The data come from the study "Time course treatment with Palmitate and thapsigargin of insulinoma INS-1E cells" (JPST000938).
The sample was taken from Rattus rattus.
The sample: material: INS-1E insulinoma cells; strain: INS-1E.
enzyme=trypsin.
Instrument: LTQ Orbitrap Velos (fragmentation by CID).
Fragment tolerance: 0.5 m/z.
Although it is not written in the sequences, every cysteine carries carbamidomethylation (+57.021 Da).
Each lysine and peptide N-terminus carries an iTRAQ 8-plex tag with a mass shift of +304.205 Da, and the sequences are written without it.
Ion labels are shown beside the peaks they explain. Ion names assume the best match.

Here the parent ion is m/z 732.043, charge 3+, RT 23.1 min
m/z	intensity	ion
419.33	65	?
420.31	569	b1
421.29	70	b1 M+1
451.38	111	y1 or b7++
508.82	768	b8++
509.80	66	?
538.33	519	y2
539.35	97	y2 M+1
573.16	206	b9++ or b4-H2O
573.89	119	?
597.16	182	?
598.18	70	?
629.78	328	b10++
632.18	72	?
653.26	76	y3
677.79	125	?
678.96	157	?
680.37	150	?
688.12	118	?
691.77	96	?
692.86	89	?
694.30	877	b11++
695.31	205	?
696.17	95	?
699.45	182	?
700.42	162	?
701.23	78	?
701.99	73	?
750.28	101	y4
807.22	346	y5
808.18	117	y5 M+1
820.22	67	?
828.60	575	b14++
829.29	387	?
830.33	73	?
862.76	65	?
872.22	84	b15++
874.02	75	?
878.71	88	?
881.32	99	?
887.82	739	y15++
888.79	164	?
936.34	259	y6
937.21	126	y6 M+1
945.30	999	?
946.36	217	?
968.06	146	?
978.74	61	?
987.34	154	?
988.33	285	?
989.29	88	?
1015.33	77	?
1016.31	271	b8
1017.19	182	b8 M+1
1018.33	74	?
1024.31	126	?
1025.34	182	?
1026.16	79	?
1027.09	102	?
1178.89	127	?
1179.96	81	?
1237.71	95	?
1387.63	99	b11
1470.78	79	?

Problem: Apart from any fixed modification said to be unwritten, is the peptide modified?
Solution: Negative.

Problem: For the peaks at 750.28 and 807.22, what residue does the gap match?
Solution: Peak-to-peak difference 56.94; matches glycine (G), residue mass 57.02.

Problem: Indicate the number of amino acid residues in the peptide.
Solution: Peptide length = 16 residues.

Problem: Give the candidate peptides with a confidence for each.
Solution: DGGGRGPDELEGPDSK 0.99

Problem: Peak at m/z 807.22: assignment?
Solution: m/z 807.22 is y5: the last 5 residues (GPDSK), charge 1+.

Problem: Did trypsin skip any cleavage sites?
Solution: Total missed: 1 (after R5).